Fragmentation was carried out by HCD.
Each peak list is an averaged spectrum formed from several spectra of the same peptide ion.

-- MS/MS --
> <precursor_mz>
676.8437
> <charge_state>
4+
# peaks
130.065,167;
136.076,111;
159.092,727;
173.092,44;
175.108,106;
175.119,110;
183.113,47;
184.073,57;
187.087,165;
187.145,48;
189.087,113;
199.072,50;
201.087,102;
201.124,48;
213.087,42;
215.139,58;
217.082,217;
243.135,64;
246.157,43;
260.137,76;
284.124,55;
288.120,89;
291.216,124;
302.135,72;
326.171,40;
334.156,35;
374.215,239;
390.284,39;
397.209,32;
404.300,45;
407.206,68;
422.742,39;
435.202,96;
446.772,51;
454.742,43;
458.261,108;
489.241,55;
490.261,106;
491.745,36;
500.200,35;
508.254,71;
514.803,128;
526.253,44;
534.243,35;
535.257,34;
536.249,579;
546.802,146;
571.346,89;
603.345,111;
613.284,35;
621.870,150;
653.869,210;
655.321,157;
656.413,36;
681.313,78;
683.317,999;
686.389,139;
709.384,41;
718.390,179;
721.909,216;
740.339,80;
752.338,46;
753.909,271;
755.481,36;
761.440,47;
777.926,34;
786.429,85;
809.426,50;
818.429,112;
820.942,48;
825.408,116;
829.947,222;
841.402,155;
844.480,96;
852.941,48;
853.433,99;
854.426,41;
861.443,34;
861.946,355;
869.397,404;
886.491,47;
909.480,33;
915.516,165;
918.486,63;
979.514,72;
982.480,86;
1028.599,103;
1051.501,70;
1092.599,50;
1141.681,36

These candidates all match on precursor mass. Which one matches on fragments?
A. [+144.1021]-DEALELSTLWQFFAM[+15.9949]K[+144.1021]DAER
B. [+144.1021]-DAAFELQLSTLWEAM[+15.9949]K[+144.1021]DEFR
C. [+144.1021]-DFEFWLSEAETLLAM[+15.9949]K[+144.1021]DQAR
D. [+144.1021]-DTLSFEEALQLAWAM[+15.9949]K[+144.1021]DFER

Candidate C: [+144.1021]-DFEFWLSEAETLLAM[+15.9949]K[+144.1021]DQAR.

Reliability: very high, 99%
Annotated peaks:
159.092 immonium W
173.092 EA-CO internal
175.119 y1+
183.113 LS-H2O internal
187.145 TL-CO internal
189.087 SE-CO internal
199.072 SE-H2O internal
201.087 EA internal
201.124 LS internal
215.139 TL internal
217.082 SE internal
246.157 y2+
260.137 b1+
284.124 AET-H2O internal
288.120 SEA internal
302.135 AET internal
334.156 FW internal
374.215 y3+
407.206 b2+
422.742 y6-CH4SO++
454.742 y6++
458.261 y7-CH4SO++
489.241 y4+
490.261 y7++
508.254 a3+
514.803 y8-CH4SO++
536.249 b3+
546.802 y8++
571.346 y9-CH4SO++
603.345 y9++
621.870 y10-CH4SO++
653.869 y10++
655.321 a4+
683.317 b4+
686.389 y11-CH4SO++
709.384 y11-H2O++
718.390 y11++
721.909 y12-CH4SO++
753.909 y12++
761.440 y5+
786.429 y13-CH4SO++
809.426 y13-H2O++
818.429 y13++
829.947 y14-CH4SO++
841.402 a5+
844.480 y6-CH4SO+
852.941 y14-H2O++
853.433 y14-NH3++
861.946 y14++
869.397 b5+
886.491 y15-CH4SO++
909.480 y15-H2O++
915.516 y7-CH4SO+
918.486 y15++
979.514 y7+
982.480 b6+
1028.599 y8-CH4SO+
1051.501 b7-H2O+
1092.599 y8+
1141.681 y9-CH4SO+